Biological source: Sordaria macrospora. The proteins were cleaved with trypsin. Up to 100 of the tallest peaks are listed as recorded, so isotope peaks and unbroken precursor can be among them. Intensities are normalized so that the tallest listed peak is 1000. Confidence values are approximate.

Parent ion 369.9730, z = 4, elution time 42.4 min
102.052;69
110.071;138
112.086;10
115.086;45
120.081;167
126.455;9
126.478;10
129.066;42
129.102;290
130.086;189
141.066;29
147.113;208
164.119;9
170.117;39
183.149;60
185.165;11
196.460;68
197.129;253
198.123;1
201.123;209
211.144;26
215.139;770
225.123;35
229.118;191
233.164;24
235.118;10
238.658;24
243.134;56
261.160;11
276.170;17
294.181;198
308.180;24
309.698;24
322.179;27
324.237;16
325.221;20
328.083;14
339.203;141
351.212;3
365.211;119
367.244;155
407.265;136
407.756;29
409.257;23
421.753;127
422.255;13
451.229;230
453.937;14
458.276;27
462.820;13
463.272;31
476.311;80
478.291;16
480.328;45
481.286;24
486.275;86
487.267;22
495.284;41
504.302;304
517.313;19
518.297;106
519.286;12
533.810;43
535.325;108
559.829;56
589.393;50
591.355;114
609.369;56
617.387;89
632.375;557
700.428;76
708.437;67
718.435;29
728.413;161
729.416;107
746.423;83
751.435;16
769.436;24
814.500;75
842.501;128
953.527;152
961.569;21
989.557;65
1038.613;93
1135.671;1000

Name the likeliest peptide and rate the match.
VELPLRHPQLFK - 99%

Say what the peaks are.
110.071,immonium H
112.086,immonium R-NH3
120.081,immonium F
129.102,y1-H2O+
130.086,y1-NH3+
147.113,y1+
183.149,int LP-CO
201.123,a2+
211.144,int LP
215.139,int EL-CO
225.123,int EL-H2O
229.118,b2+
233.164,int LF-CO
235.118,int HP
243.134,int EL
261.160,int LF
276.170,y2-H2O+
294.181,y2+
308.180,y5-NH3++
339.203,int PQL
367.244,int PLR
407.265,y3+
463.272,y7++
480.328,int LPLR
504.302,int PLRH
517.313,y4-H2O+
518.297,y4-NH3+
535.325,y4+
559.829,y9-NH3++
632.375,y5+
708.437,b6+
729.416,int PLRHPQ
769.436,y6+
1038.613,y8+
1135.671,y9+